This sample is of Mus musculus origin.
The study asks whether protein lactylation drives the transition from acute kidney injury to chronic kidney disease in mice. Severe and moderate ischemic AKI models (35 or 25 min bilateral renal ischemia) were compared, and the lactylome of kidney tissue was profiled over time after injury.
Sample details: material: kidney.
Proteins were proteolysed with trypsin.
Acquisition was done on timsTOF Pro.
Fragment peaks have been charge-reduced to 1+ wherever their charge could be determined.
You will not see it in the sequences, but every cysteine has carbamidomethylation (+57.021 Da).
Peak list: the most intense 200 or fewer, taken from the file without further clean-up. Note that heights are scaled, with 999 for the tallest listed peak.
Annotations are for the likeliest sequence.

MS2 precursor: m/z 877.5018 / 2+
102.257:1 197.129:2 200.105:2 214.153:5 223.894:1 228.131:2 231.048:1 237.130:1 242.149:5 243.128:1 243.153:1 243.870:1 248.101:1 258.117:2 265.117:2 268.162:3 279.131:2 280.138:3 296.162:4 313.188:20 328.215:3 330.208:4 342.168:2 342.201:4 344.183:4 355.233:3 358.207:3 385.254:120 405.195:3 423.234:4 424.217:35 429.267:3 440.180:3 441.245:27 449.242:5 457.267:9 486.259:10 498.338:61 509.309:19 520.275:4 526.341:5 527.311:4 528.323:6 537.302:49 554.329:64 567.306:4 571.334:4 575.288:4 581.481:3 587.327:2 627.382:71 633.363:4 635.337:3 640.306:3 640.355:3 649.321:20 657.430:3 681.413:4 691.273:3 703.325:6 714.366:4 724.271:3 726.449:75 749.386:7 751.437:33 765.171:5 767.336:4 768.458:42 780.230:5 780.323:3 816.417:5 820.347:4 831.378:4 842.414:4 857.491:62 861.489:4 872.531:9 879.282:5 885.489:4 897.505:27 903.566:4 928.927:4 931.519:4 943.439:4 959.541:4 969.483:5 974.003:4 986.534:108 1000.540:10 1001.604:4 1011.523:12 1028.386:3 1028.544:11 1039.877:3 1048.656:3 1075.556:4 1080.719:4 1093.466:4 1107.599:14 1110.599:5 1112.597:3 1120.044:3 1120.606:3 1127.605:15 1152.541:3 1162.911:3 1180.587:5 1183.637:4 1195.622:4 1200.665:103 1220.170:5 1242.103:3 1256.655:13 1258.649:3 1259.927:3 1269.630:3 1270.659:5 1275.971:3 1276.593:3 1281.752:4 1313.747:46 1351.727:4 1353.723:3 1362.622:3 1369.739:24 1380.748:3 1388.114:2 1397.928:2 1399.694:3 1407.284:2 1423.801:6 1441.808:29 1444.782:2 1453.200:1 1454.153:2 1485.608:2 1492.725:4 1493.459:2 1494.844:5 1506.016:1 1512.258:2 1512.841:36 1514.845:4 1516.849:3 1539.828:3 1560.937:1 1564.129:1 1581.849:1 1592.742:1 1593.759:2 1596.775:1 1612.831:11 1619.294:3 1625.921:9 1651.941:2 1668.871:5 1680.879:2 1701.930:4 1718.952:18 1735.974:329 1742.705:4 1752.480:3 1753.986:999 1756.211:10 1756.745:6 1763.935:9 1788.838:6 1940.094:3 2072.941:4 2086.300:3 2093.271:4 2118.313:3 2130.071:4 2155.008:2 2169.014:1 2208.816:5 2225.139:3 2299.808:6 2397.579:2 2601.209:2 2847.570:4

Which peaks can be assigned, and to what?
385.254 -> y3 +PLR | 498.338 -> y4 +L | 627.382 -> y5 +E | 726.449 -> y6 +V | 857.491 -> y7 +M | 986.534 -> y8 +E | 1200.665 -> y9 +K[+86.0368] | 1313.747 -> y10 +I | 1441.808 -> y11 +Q | 1512.841 -> y12 +A | 1625.921 -> y13 +L | 242.149 -> b2 +QL | 313.188 -> b3 +A | 441.245 -> b4 +Q | 554.329 -> b5 +I | 768.458 -> b6 +K[+86.0368] | 897.505 -> b7 +E | 1028.544 -> b8 +M | 1127.605 -> b9 +V | 1256.655 -> b10 +E | 1369.739 -> b11 +L | 1183.637 -> y9-NH3 | 1423.801 -> y11-H2O | 1494.844 -> y12-H2O | 296.162 -> b3-NH3 | 423.234 -> b4-H2O | 424.217 -> b4-NH3 | 537.302 -> b5-NH3 | 751.437 -> b6-NH3 | 1011.523 -> b8-NH3 | 1351.727 -> b11-H2O | 214.153 -> a2 | 1753.986 -> prec | 342.201 -> internal VEL | 344.183 -> internal K[+86.0368]E | 457.267 -> internal IK[+86.0368]E | 243.153 -> b2 iso1

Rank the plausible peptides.
QLAQIK[+86.0368]EMVELPLR
Posterior probability: 90%
Other contenders: none found

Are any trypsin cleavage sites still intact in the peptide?
Zero missed sites.

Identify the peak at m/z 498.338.
The peak at m/z 498.338 belongs to y4, i.e. the last 4 residues (LPLR), charge 1+.

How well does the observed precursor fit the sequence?
Compared with the calculated m/z (877.4977), the error amounts to +4.7 ppm.